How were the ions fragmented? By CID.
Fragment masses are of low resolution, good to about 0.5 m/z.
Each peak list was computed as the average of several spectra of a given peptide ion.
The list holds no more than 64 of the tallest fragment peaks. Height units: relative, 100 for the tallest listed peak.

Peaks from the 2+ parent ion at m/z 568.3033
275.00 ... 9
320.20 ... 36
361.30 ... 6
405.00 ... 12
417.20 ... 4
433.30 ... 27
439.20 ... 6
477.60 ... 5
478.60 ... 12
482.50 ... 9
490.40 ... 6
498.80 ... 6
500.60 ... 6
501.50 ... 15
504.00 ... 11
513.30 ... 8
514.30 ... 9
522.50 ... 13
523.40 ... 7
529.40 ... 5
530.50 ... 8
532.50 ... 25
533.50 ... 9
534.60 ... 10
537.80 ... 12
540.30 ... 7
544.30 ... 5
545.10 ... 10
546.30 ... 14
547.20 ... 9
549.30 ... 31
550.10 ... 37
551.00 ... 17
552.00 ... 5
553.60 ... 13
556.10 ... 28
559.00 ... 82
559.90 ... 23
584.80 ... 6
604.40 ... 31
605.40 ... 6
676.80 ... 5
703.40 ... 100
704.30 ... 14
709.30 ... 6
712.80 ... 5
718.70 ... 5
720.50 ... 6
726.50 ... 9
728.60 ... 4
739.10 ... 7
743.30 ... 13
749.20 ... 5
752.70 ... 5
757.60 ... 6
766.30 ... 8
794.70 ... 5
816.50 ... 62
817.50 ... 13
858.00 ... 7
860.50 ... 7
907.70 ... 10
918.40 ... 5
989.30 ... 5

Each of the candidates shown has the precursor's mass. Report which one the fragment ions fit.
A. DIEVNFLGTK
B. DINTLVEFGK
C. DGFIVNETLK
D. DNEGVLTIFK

DGFIVNETLK (C).

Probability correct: 99%
Explained peaks: 320.20: b3; 361.30: y3; 433.30: b4; 482.50: y8++; 490.40: y4; 514.30: b5-H2O; 559.00: precursor-H2O++; 604.40: y5; 605.40: y5 M+1; 703.40: y6; 704.30: y6 M+1; 816.50: y7; 817.50: y7 M+1